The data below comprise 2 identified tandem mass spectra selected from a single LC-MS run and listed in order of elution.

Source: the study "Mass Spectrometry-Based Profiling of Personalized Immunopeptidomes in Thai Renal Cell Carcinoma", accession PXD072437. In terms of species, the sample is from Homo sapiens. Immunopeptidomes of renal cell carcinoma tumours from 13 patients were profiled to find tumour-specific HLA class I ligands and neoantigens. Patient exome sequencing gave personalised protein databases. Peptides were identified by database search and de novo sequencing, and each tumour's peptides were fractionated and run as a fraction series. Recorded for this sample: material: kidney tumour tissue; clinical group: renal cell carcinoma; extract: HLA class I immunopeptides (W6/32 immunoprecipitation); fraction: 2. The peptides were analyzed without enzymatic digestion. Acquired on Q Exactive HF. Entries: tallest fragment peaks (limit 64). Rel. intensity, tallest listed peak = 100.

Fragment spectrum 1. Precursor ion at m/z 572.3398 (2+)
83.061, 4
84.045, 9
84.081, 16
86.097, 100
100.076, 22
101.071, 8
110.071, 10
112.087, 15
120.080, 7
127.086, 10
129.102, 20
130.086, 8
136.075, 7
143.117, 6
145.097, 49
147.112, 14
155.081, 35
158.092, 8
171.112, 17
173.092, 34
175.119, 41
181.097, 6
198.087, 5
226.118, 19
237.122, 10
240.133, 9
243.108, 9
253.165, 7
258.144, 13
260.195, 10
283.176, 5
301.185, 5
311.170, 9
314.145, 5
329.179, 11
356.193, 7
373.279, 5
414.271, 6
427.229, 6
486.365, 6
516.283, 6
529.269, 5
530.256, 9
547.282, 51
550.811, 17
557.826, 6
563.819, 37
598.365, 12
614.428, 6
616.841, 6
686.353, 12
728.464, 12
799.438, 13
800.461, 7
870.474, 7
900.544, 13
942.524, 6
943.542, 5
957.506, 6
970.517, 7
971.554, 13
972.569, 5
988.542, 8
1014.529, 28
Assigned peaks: 84.045 immonium E-H2O; 84.081 immonium K-NH3; 86.097 immonium L/I; 112.087 immonium R-NH3; 129.102 y1-H2O; 130.086 y1-NH3; 147.112 y1; 260.195 y2; 373.279 y3; 486.365 y4; 529.269 b4; 563.819 precursor-NH3(2+)
Proposed sequence: KRDEEILLK (0.85)
PTMs: none; Elemental formula: C50H90N14O16; Order taken from the database: K1-E4

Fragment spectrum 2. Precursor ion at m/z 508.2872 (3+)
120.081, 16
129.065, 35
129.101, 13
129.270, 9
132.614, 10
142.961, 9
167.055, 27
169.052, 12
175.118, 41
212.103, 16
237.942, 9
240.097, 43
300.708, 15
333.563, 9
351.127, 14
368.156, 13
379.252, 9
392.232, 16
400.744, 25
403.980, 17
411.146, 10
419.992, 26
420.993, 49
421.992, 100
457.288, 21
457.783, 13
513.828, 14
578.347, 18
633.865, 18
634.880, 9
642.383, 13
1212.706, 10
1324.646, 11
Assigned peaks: 175.118 y1; 212.103 a2; 240.097 b2; 300.708 y4(2+); 351.127 b3-NH3; 368.156 b3; 392.232 y6-NH3(2+); 400.744 y6(2+); 457.288 y7(2+); 513.828 y8(2+); 578.347 y9(2+); 633.865 y10-NH3(2+); 642.383 y10(2+)
Proposed sequence: (pyro)-QQQELIAELRRR (0.98)
PTMs: cyclisation to pyroglutamate on the N-terminus; Elemental formula: C64H111N23O20; Order taken from the database: Q1-Q2, A7-E8, L9-R11